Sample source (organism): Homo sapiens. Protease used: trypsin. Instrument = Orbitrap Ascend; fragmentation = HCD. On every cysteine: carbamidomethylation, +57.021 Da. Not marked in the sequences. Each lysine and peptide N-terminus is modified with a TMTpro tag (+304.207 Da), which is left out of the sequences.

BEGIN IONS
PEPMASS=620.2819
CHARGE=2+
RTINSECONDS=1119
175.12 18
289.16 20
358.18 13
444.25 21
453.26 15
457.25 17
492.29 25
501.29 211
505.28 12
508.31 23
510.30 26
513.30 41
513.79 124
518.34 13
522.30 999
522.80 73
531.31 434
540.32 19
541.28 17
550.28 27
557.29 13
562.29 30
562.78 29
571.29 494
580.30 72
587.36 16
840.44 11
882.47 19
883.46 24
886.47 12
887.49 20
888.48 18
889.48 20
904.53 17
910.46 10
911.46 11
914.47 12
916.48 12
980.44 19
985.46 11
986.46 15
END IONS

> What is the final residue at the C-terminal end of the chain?
Residue: arginine (R).

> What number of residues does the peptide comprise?
Length: 8 residues.

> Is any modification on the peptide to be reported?
Yes, this peptide carries phosphorylation on S3 and phosphorylation on S5.

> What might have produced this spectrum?
GRS(ph)VS(ph)GGR, probability 99%

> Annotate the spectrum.
175.12 = y1; 289.16 = y3; 358.18 = y4-H3PO4; 457.25 = y5-H3PO4; 518.34 = b2; 571.29 = parent-H3PO4 2+; 587.36 = b3-H3PO4; 910.46 = b6-H3PO4; 911.46 = b6-H3PO4 iso1

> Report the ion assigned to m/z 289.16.
The annotation at m/z 289.16 is y3, which stands for the last 3 residues (GGR), charge 1+.

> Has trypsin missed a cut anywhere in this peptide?
Number missed: 1, directly after R2.

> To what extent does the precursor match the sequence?
Theory gives m/z 620.2820; the error is then -0.2 ppm.